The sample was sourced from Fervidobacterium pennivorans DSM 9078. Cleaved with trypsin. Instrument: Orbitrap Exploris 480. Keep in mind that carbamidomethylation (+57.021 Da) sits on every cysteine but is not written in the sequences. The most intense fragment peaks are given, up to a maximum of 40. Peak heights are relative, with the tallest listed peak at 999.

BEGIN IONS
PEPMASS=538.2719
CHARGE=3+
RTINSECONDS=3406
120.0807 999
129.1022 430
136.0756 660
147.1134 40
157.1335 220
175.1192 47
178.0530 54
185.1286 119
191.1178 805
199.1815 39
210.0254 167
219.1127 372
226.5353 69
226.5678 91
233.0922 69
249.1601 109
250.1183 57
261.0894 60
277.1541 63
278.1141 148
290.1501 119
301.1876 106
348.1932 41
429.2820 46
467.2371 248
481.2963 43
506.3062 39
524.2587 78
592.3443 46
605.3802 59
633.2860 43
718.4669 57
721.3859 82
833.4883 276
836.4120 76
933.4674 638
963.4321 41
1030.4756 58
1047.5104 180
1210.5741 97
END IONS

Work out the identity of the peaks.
{"Imm-F": 120.0807, "y1-H2O": 129.1022, "Imm-Y": 136.0756, "y1": 147.1134, "int AL-CO": 157.1335, "int AL": 185.1286, "a2": 191.1178, "b2": 219.1127, "int LY-CO": 249.1601, "int YN-CO": 250.1183, "int LY": 277.1541, "int YN": 278.1141, "b3": 290.1501, "y3": 301.1876, "int ALY": 348.1932, "y4": 429.2820, "y8++": 467.2371, "y9++": 524.2587, "y5": 592.3443, "int PDEYK": 633.2860, "y6": 721.3859, "y7": 836.4120, "y8": 933.4674, "y9-NH3": 1030.4756, "y9": 1047.5104, "y10": 1210.5741}

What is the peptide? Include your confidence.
{"AFALYNPDEYKGPK": "99%"}

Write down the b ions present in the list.
b2 and b3.